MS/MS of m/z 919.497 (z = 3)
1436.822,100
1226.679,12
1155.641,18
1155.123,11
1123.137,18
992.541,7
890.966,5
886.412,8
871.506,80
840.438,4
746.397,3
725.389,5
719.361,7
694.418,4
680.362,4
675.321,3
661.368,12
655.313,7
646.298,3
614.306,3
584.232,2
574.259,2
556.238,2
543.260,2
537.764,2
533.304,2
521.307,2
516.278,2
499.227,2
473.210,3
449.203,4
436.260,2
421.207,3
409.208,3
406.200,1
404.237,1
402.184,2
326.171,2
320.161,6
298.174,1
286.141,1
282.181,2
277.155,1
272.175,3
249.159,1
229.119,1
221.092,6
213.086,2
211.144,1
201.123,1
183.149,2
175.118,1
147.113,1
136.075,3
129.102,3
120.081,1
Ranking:
- YGVEPDIM[Oxidation]TVAKPLANGLPIGAC[Carbamidomethyl]LLK (prob. 90%)
PTMs: oxidation on M8 and carbamidomethylation on C23
Calculated monoisotopic mass: 2755.4652 Da
Cleavages seen: 11 of 25
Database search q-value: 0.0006
Source protein: Acetylornithine aminotransferase (A6XGV6)
Precursor neutral mass: 2755.469 Da
Residues the ladder does not order: Y1-G2, P5-K12, P13-L14, G17-L18, P19-I20, G21-A22, C23-L25
Peak annotations: 129.10 y1-H2O; 136.08 Imm-Y; 147.11 y1; 183.15 int PL-CO; 201.12 int TV; 211.14 int PL; 213.09 int PD; 221.09 b2; 229.12 int VE; 282.18 int PLA; 286.14 int GVE; 320.16 b3; 326.17 int VEP; 421.21 a4; 436.26 y8++; 449.20 b4; 516.28 y4-NH3; 521.31 y10++; 533.30 y4; 661.37 y6; 871.51 y8; 1155.64 y11; 1226.68 y12; 1436.82 y14

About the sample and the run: The sample was taken from Polytomella sp. SAG 198.80. Sample conditions: strain: SAG 198.80; material: cells; medium: HBP medium with butyrate (1 gC/L); time: exponential growth phase. Protease: trypsin. The mass spectrometer used for acquisition was Q Exactive HF.